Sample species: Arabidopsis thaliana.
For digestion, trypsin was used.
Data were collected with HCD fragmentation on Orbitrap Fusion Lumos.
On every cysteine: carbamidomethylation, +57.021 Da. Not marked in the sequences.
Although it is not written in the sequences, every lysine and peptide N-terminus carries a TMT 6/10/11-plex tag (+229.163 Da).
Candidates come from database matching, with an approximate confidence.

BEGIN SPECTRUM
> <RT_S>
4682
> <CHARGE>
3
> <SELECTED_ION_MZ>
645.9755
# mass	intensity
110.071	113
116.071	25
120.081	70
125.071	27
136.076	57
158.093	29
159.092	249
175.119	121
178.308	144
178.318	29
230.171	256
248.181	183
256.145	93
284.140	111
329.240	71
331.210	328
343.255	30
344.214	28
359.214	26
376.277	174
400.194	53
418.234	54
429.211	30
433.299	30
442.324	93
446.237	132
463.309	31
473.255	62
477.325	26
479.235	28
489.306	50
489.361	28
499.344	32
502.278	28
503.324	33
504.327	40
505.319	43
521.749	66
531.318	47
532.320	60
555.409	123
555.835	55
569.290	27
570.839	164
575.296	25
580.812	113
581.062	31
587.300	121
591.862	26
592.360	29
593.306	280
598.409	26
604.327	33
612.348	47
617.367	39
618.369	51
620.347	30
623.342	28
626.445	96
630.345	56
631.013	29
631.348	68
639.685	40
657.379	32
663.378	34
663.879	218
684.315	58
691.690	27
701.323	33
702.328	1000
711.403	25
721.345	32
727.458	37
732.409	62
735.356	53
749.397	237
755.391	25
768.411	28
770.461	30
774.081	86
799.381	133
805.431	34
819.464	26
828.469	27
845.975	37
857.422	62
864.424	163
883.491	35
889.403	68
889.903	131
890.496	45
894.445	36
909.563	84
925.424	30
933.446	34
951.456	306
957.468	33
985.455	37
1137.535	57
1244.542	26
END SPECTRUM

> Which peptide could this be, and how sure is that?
{"GGEGGDPWSDGVFN[+0.9840]GVR": "near certain"}

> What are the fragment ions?
120.081 (imm F), 158.093 (y1-NH3), 159.092 (imm W), 175.119 (y1), 230.171 (whole tag), 256.145 (internal PW-CO), 284.140 (internal PW), 331.210 (y3), 344.214 (b2), 429.211 (y4-NH3), 446.237 (y4), 473.255 (b3), 569.290 (b5-H2O), 587.300 (b5), 593.306 (y5), 684.315 (b6-H2O), 702.328 (b6), 749.397 (y7), 799.381 (b7), 864.424 (y8), 933.446 (y9-H2O), 951.456 (y9), 957.468 (a8), 985.455 (b8), 1137.535 (y10), 1244.542 (b11)

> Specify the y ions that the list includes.
y1, y3, y4, y5, y7, y8, y9 and y10.

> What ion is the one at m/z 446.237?
At m/z 446.237 the ion is y4, which denotes the last 4 residues (NGVR), charge 1+.

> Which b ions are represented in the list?
b2, b3, b5, b6, b7, b8 and b11.

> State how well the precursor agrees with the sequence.
The m/z calculates to 645.9727, so the error is +4.4 ppm.